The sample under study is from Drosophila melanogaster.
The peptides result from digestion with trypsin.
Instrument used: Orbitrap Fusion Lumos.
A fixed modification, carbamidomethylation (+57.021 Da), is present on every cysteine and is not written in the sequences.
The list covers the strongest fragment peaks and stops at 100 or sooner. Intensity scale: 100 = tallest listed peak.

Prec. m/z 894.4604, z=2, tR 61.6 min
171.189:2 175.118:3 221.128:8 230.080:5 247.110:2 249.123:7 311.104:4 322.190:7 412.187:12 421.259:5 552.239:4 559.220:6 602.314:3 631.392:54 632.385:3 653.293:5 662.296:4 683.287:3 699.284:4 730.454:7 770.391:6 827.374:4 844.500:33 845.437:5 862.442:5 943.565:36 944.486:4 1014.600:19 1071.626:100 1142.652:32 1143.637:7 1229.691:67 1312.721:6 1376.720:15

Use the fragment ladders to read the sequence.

Taking the precursor at m/z 894.4604 with its charge of 2+, we get a neutral mass of 1786.906 Da.

With water plus a proton (19.018) as the starting point, the y ladder from the C-terminus reads:
y1 175.118: +156.100 = R
y2 322.190: +147.072 = F
y3 421.259: +99.069 = V
y5 631.392: +210.133 = possibly L/I + P (order not shown)
y6 730.454: +99.062 = V
y7 844.500: +114.046 = N
y8 943.565: +99.065 = V
y9 1014.600: +71.035 = A
y10 1071.626: +57.026 = G
y11 1142.652: +71.026 = A
y12 1229.691: +87.039 = S
y13 1376.720: +147.029 = M(+15.99)
Last y -> MH+ (whole peptide): 411.19 = an unread stretch

For the b series, read from the N-terminus and start from a proton (1.007):
b2 249.123: +248.116 = possibly F + T (order not shown)
b3 412.187: +163.064 = Y
b4 559.220: +147.033 = M(+15.99)

Sequence with mass gaps: [248.116 Da]YM[Oxidation]SAGAVNV[210.133 Da]VFR.

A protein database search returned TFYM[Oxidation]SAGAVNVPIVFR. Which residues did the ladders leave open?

248.116 Da is TF, whose residues add up to 248.116.
210.133 Da is PI, whose residues add up to 210.137.
Its calculated mass is 1786.908 Da, and the precursor gives 1786.906.

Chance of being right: 99%
Peak annotations: 175.118 [y1], 322.190 [y2], 421.259 [y3], 631.392 [y5], 730.454 [y6], 844.500 [y7], 943.565 [y8], 1014.600 [y9], 1071.626 [y10], 1142.652 [y11], 1229.691 [y12], 1376.720 [y13], 770.391 [y14 2+], 249.123 [b2], 412.187 [b3], 559.220 [b4], 653.293 [b6-CH4SO], 699.284 [b6-H2O], 221.128 [a2], 311.104 [internal YM[Oxidation]]